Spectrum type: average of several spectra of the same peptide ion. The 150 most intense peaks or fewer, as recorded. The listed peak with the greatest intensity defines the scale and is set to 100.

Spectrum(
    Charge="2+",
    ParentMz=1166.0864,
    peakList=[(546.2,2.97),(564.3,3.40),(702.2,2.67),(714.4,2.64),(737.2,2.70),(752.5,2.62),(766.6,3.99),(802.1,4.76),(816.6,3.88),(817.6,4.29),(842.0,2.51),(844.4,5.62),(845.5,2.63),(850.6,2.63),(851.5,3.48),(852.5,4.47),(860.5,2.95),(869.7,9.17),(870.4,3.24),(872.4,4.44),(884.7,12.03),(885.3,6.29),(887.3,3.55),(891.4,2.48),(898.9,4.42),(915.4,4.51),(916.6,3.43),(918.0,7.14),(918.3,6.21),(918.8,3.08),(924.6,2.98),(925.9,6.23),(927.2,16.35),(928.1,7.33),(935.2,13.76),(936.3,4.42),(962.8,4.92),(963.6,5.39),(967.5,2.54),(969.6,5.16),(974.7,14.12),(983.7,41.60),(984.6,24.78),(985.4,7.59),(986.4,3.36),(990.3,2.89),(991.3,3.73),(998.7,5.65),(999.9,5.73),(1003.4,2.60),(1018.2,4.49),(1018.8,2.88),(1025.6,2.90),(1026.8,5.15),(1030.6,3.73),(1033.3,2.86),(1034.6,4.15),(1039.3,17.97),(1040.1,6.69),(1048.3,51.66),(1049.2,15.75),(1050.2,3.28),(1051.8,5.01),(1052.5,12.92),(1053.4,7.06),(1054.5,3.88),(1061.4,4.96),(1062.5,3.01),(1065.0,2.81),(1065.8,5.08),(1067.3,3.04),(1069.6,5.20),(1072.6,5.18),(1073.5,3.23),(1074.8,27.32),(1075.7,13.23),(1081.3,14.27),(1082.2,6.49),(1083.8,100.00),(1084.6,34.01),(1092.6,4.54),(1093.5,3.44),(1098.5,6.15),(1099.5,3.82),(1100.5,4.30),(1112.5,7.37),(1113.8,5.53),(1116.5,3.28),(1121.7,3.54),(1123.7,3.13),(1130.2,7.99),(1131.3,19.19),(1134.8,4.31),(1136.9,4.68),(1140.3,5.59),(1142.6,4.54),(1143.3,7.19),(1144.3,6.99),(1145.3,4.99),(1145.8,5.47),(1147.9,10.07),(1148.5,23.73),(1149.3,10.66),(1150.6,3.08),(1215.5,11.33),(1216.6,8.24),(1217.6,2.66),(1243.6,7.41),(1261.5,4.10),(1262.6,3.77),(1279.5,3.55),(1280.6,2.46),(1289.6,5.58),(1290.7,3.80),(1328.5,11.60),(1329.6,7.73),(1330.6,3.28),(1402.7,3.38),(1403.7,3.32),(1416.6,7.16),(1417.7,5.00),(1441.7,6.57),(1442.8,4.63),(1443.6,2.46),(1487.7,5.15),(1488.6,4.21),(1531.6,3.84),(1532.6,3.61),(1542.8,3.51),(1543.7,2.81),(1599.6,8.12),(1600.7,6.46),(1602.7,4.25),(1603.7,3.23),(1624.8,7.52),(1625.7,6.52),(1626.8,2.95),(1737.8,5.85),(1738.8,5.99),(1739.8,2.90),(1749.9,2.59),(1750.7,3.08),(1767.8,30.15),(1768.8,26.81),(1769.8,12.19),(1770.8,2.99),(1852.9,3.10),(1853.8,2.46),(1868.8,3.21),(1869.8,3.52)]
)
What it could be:
#1 GIYETPAGTILYHAHLDIEAF, 99%
Calculated monoisotopic mass: 2330.1583 Da
Matched intensity: 46%
Backbone bonds with an ion: 17 of 20
Protein's organism: Rattus norvegicus
Fragment annotation: 844.4 [y7]; 915.4 [y8]; 1052.5 [y9]; 1215.5 [y10]; 1328.5 [y11]; 1441.7 [y12]; 1542.8 [y13]; 1599.6 [y14]; 1767.8 [y16]; 884.7 [y16++]; 1868.8 [y17]; 935.2 [y17++]; 1081.3 [y19++]; 564.3 [b5]; 1003.4 [b10]; 1116.5 [b11]; 1279.5 [b12]; 1416.6 [b13]; 1487.7 [b14]; 1624.8 [b15]; 1737.8 [b16]; 869.7 [b16++]; 1852.9 [b17]; 927.2 [b17++]; 983.7 [b18++]; 1048.3 [b19++]; 1083.8 [b20++]; 1749.9 [y16-H2O]; 546.2 [b5-H2O]; 872.4 [b9-H2O]; 1098.5 [b11-H2O]; 1261.5 [b12-H2O]; 845.5 [y7 isotope]; 1053.4 [y9 isotope]; 1099.5 [b11-H2O isotope]; 1216.6 [y10 isotope]; 1262.6 [b12-H2O isotope]; 1280.6 [b12 isotope]; 1329.6 [y11 isotope]; 1417.7 [b13 isotope]; 1442.8 [y12 isotope]; 1488.6 [b14 isotope]; 1543.7 [y13 isotope]; 1600.7 [y14 isotope]; 1625.7 [b15 isotope]; 1738.8 [b16 isotope]; 1768.8 [y16 isotope]; 1853.8 [b17 isotope]; 1869.8 [y17 isotope]

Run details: Biological source: Rattus norvegicus. Precursors were fragmented using CID. Low-resolution MS/MS; allow 0.5 m/z on fragment masses.